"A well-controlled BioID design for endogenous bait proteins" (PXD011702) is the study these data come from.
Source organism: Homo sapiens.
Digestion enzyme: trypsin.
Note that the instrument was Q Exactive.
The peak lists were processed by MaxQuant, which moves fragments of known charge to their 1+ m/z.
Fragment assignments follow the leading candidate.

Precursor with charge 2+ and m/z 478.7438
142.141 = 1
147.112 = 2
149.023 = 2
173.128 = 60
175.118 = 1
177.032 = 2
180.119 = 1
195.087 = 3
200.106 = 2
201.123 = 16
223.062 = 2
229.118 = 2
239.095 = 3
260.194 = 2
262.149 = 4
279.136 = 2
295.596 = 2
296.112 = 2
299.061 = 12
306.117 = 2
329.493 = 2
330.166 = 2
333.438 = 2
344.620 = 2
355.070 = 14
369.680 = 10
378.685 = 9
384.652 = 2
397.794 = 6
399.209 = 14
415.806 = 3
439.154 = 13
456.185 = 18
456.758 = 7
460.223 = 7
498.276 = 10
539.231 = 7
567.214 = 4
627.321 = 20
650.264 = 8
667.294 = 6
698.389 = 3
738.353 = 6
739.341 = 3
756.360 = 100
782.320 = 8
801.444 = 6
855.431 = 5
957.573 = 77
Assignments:
175.118: y1
262.149: y2
399.209: y3
498.276: y4
627.321: y5
756.360: y6
378.685: y6(2+)
855.431: y7
201.123: b2
330.166: b3
738.353: y6-H2O
739.341: y6-NH3
369.680: y6-H2O(2+)
173.128: a2
229.118: int VE
Match: TVEEVHSR (99%)
Mods: none; Elemental formula: C39H65N13O15; Error: +0.8 ppm; Intensity explained: 53%; Bonds covered: 7 of 7; From protein: Leukocyte elastase inhibitor (SERPINB1, P30740); Position in protein: 62-69; Measured neutral mass: 955.473 Da; Order not shown by the fragments: none